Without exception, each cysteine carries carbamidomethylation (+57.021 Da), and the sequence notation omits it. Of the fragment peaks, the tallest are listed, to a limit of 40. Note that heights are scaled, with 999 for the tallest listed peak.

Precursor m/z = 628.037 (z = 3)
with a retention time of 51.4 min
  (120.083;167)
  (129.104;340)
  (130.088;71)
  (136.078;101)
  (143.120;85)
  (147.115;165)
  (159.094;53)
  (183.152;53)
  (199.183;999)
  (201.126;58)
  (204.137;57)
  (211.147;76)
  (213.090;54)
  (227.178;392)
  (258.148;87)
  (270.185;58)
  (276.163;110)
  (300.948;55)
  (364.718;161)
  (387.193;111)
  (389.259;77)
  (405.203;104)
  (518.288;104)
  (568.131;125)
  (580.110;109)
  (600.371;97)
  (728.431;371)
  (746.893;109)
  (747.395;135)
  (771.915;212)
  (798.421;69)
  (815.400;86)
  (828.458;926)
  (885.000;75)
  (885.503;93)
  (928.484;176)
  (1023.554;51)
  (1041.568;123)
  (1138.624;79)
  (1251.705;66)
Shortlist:
- LILAEREESIPLIEEK [90%]
Bond coverage: 9 of 15
Protein match: Histidine phosphatase family protein (CKN69_02315, A0A2R8A408)
Location: 66-81
Observed mass: 1881.089 Da
Fragment annotation:
199.183 → a_2
828.458 → y_14^2+
227.178 → b_2
728.431 → y_6
129.104 → y_1-H2O
771.915 → y_13^2+
147.115 → y_1
364.718 → y_6^2+
1041.568 → b_9
387.193 → y_3-H2O
518.288 → y_4
405.203 → y_3
885.503 → y_15^2+ 13C
258.148 → y_2-H2O
211.147 → internal IP
885.000 → y_15^2+
130.088 → y_1-NH3
1251.705 → b_11
201.126 → internal SI
183.152 → internal IP-CO
1023.554 → b_9-H2O

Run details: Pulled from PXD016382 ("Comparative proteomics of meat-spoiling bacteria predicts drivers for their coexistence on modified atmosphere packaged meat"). The sample: material: bacterial cells; medium: meat simulation medium; time: exponential growth phase. The protease used was trypsin. Instrument: Q Exactive HF-X (fragmentation by HCD).